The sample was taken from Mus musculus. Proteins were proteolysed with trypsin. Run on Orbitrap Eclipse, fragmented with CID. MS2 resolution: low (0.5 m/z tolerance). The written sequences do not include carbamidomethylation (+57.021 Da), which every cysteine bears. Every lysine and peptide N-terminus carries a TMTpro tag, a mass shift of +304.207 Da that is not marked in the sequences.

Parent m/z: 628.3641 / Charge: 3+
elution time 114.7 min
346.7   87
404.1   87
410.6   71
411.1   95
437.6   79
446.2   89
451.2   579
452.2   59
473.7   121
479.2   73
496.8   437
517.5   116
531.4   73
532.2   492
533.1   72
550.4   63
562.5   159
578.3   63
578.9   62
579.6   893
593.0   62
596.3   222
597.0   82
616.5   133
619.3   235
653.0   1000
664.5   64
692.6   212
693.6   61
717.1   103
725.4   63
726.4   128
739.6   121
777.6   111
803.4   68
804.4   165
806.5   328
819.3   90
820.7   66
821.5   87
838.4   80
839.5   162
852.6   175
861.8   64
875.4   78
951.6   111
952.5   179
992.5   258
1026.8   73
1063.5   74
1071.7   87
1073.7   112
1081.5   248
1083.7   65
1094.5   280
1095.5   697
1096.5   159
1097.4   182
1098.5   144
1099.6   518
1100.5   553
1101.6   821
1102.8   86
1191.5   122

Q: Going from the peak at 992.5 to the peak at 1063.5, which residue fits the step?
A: The distance between the peaks is 71.0, which fits the residue mass of alanine (A), 71.0.

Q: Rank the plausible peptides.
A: {"LDCLWAQIQK": "99%"}

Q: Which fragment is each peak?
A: 411.1: y4^2, 446.2: y5^2, 451.2: y1, 452.2: y1 isotope, 496.8: b5^2, 532.2: b6^2, 562.5: y2-NH3, 579.6: y2, 596.3: b7^2 or y7^2, 653.0: b8^2, 692.6: y3, 717.1: b9^2, 806.5: b4, 820.7: y4, 992.5: b5, 1063.5: b6, 1191.5: b7

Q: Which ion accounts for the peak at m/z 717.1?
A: The annotation at m/z 717.1 is b9^2, which stands for the first 9 residues (LDCLWAQIQ), charge 2+.